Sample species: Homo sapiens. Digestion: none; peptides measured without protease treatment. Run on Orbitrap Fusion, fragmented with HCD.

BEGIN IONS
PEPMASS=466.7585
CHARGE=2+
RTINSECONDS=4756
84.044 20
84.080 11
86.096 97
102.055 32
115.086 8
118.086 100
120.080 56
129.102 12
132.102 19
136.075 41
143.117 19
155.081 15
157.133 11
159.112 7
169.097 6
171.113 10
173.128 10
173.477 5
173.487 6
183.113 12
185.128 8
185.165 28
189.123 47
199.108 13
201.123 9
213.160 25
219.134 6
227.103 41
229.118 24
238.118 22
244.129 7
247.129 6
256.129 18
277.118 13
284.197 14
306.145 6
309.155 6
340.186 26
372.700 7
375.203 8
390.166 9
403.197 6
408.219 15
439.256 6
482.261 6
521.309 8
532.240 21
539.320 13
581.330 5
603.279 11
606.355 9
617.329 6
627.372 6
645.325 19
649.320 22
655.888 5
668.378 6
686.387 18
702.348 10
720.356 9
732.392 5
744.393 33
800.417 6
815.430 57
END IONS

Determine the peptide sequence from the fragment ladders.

Precursor m/z 466.7585 at 2+ works out to 931.502 Da neutral mass.

The y ions, taken from the C-terminus, build up from water plus a proton (19.018):
y1 118.086: +99.068 = V
y2 189.123: +71.037 = A
y? 627.372: +438.249 = unidentified residues
Whole peptide (MH+) minus the last y ion: 305.14 = unidentified residues

The b ladder begins at 1.007 (a proton) and is read from the N-terminus:
b? 306.145: +305.138 = unidentified residues
b? 403.197: +97.052 = P
b? 532.240: +129.043 = E
b? 645.325: +113.085 = L/I
b? 744.393: +99.068 = V
b? 815.430: +71.037 = A
MH+ less water exceeds the last b ion by 99.07, corresponding to V

Sequence with mass gaps: <305.138>PELVAV. Read L as L or I.

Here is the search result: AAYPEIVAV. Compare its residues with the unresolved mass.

Gap 305.138 -> AAY (305.138)
Calculated mass 931.501 Da; observed 931.502 Da.

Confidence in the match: very high, 98%
Ion assignments: 118.086 is y1, 189.123 is y2, 627.372 is y6, 306.145 is b3, 403.197 is b4, 532.240 is b5, 645.325 is b6, 744.393 is b7, 815.430 is b8, 171.113 is y2-18, 115.086 is a2, 375.203 is a4, 617.329 is a6, 340.186 is int. PEI, 390.166 is int. YPE, 439.256 is int. PEIV, 84.044 is immonium E-18, 86.096 is immonium L/I, 102.055 is immonium E, 136.075 is immonium Y
Likely also present: IVAPGTFEV (2+, m/z 466.76): 213.160 is b2, 247.129 is y2, 284.197 is b3, 539.320 is b6, 649.320 is y6, 686.387 is b7, 720.356 is y7